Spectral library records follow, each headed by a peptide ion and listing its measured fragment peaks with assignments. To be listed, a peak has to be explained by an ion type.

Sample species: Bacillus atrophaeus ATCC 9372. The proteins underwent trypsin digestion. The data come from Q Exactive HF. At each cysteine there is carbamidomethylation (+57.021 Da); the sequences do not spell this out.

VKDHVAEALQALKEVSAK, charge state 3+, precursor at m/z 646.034
147.113 : 517 = y1
218.149 : 248 = y2
228.170 : 274 = b2
253.092 : 524 = DH internal
272.122 : 199 = AEA internal
305.179 : 251 = y3
343.197 : 250 = b3
352.161 : 294 = DHV internal
404.248 : 339 = y4
423.257 : 237 = y8^2
425.723 : 409 = b8^2
478.282 : 229 = y9-18^2
478.775 : 290 = y9-17^2
480.256 : 267 = b4
482.262 : 181 = b9^2
482.766 : 209 = b9^2 isotope
515.274 : 182 = y5-18
533.292 : 456 = y5
546.297 : 260 = b10^2
570.309 : 370 = y16^3
579.328 : 367 = b5
581.811 : 211 = b11^2
613.006 : 395 = y17^3
640.360 : 240 = prec-17^3
661.386 : 698 = y6
679.380 : 521 = y13^2
728.916 : 388 = y14^2
774.475 : 682 = y7
797.442 : 490 = y15^2
845.506 : 992 = y8
850.438 : 600 = b8
854.963 : 999 = y16^2
955.540 : 189 = y9-18
956.537 : 320 = y9-17
963.529 : 606 = b9
973.562 : 538 = y9
1091.565 : 215 = b10
1162.620 : 178 = b11
1275.686 : 159 = b12
1357.779 : 183 = y13
Confidence: near certain, 99%

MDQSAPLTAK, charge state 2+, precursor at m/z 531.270
84.045 : 217 = Q-17 immonium
84.081 : 476 = K-17 immonium
86.097 : 575 = L/I immonium
101.071 : 531 = Q immonium
104.053 : 999 = M immonium
129.102 : 610 = y1-18
130.086 : 191 = y1-17
147.112 : 313 = y1
200.139 : 317 = y2-18
201.122 : 199 = y2-17
218.151 : 202 = y2
219.078 : 249 = a2
247.073 : 377 = b2
312.191 : 145 = PLT internal
319.199 : 292 = y3
399.229 : 336 = y8-18^2
529.332 : 713 = y5
600.367 : 394 = y6
687.400 : 539 = y7
798.431 : 183 = y8-17
815.465 : 160 = y8
930.488 : 224 = y9
Confidence: near certain, 99%